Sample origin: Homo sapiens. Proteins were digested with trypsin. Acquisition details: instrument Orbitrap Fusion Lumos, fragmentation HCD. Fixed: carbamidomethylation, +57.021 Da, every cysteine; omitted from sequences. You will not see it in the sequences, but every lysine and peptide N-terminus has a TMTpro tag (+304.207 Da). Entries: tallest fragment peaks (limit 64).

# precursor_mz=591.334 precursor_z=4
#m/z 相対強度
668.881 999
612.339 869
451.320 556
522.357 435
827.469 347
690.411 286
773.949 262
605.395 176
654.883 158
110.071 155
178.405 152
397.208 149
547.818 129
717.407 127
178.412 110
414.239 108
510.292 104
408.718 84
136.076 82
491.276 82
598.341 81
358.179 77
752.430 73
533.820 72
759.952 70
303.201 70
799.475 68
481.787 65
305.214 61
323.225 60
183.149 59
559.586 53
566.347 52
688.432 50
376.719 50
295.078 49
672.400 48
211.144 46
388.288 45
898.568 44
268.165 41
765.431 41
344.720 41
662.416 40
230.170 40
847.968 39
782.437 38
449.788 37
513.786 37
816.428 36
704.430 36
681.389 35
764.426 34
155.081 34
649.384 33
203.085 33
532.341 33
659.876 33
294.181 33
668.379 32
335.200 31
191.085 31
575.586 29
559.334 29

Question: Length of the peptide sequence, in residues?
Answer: Number of residues: 16.

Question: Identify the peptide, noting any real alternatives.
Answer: NATVHPGLELPLM(ox)M(ox)AK (99%)

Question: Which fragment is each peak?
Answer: b(10)(2+) at 668.881 | b(9)(2+) at 612.339 | y(1) at 451.320 | y(2) at 522.357 | b(5) at 827.469 | b(4) at 690.411 | b(12)(2+) at 773.949 | y(3)-CH4SO at 605.395 | imm(H) at 110.071 | internal PGLE at 397.208 | b(8)(2+) at 547.818 | b(11)(2+) at 717.407 | b(5)(2+) at 414.239 | internal PGLEL at 510.292 | y(4)(2+) at 408.718 | b(7)(2+) at 491.276 | internal PLM(ox) at 358.179 | y(4)-CH4SO at 752.430 | y(3)-CH4SO(2+) at 303.201 | a(5) at 799.475 | y(6)-CH4SO(2+) at 481.787 | whole tag at 305.214 | internal LP-CO at 183.149 | y(4)-CH4SO(2+) at 376.719 | internal M(ox)M(ox) at 295.078 | b(4)-H2O at 672.400 | internal LP at 211.144 | internal PGL at 268.165 | b(12)-NH3(2+) at 765.431 | a(4) at 662.416 | y(6)(2+) at 513.786 | y(4) at 816.428 | internal PG at 155.081 | b(10)-H2O(2+) at 659.876 | y(3)(2+) at 335.200

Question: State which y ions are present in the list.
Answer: y1, y2, y3, y4 and y6.

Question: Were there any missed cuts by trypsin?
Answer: The peptide contains none.

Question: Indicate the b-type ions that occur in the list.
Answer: b4, b5, b7, b8, b9, b10, b11 and b12.